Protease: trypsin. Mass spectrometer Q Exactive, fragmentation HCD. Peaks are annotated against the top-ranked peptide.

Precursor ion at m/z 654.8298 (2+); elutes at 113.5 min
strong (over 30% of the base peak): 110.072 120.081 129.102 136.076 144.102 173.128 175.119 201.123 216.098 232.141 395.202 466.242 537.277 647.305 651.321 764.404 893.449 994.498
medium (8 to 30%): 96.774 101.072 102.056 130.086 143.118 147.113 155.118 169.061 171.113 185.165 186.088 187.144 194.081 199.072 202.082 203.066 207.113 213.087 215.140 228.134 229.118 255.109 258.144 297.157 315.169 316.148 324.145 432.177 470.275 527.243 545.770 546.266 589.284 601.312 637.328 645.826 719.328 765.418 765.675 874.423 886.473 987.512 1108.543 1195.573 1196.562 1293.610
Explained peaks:
175.119  y1 +R
232.141  y2 +G
537.277  y5 +SAF
651.321  y6 +N
764.404  y7 +L
893.449  y8 +E
994.498  y9 +T
1108.543  y10 +N
1195.573  y11 +S
201.123  b2 +LS
315.169  b3 +N
545.770  y10-H2O^2
589.284  y11-H2O^2
297.157  b3-H2O
527.243  b5-H2O
173.128  a2
645.826  p-H2O^2
202.082  internal SN
216.098  internal NT
228.134  internal LN
432.177  internal SNTE
102.056  immonium E
120.081  immonium F
546.266  y10-H2O^2+i
765.418  y7+i
1196.562  y11+i
Best match: LSNTELNSAFGR
Match confidence: 99%
Not ruled out: none
Modified residues: none
Formula: C55H89N17O20
Monoisotopic mass: 1307.6470 Da
Error: -1.5 ppm
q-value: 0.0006
Cleavage: one end was not made by the enzyme
Order not fixed by the main ion series: S8-F10